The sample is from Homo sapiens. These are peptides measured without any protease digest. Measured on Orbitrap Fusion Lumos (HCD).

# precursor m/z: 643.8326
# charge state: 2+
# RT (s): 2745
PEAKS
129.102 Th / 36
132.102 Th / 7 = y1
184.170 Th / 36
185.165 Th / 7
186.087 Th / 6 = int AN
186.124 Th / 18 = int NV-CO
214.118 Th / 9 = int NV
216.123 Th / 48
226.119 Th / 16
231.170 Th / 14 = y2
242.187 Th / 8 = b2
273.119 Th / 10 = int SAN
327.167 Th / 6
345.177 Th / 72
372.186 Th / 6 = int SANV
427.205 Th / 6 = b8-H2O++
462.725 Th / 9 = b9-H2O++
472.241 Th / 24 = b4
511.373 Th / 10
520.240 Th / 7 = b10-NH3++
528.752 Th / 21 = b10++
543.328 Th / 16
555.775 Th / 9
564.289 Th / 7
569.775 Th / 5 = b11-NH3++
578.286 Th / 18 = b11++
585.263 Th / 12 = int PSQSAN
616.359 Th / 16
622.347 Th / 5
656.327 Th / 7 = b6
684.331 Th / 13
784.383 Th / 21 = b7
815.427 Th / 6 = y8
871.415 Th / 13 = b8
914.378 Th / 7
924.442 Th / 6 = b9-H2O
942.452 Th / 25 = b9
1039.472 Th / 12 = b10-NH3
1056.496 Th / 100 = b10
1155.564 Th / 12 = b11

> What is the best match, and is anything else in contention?
LKDDPSQSANVL
Confidence in the match: firm, 99%

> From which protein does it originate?
Immunoglobulin G-binding protein A (spa, P38507, Staphylococcus aureus), residues 68 to 79.

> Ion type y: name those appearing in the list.
y1, y2 and y8.

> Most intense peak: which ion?
m/z 1056.496 corresponds to b10, i.e. the first 10 residues (LKDDPSQSAN), charge 1+.